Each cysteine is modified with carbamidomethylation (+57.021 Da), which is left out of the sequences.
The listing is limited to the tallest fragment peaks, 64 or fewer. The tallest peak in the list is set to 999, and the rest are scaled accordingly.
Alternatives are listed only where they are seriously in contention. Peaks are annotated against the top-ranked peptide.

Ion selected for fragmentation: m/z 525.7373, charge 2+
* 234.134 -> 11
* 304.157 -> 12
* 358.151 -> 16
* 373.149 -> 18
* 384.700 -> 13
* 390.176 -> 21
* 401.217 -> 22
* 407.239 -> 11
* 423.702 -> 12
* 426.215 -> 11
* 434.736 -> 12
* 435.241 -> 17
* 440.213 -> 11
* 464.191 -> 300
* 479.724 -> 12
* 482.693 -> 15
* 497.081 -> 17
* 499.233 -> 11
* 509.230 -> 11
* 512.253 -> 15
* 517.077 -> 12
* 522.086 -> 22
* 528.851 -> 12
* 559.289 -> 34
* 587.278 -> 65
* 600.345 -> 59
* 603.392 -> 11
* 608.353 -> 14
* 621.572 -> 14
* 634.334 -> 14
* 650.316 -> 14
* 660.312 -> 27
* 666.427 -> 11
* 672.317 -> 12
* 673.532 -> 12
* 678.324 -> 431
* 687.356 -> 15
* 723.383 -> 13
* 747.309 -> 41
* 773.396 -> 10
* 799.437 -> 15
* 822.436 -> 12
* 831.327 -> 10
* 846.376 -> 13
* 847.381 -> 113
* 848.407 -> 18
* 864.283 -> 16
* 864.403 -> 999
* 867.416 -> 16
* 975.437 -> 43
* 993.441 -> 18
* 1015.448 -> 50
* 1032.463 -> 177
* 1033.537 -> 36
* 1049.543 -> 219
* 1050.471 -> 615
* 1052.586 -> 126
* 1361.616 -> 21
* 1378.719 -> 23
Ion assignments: y_5 864.403; y_4 678.324; y_3 464.191; y_5-NH3 847.381; b_4 587.278; y_6-H2O 975.437; b_5 747.309; y_4-H2O 660.312; int(WK[hydroxyisobutyryl]) 401.217; y_6 993.441; b_3 373.149; y_2 304.157; y_5-H2O²⁺ 423.702
What it could be:
- GEWK[hydroxyisobutyryl]CER - fairly confident
Modifications: hydroxyisobutyrylation on K4; Monoisotopic mass: 1049.4600 Da; Precursor error: +0.0 ppm; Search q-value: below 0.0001; Neutral mass: 1049.460 Da

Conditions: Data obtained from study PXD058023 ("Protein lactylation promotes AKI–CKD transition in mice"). Taxon: Mus musculus. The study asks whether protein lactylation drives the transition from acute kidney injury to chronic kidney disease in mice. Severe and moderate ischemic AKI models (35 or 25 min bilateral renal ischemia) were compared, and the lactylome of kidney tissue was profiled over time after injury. Sample conditions: material: kidney. Proteins were cut into peptides with trypsin. Run on timsTOF Pro. Where isotope peaks gave a fragment's charge, it was converted to its singly charged m/z.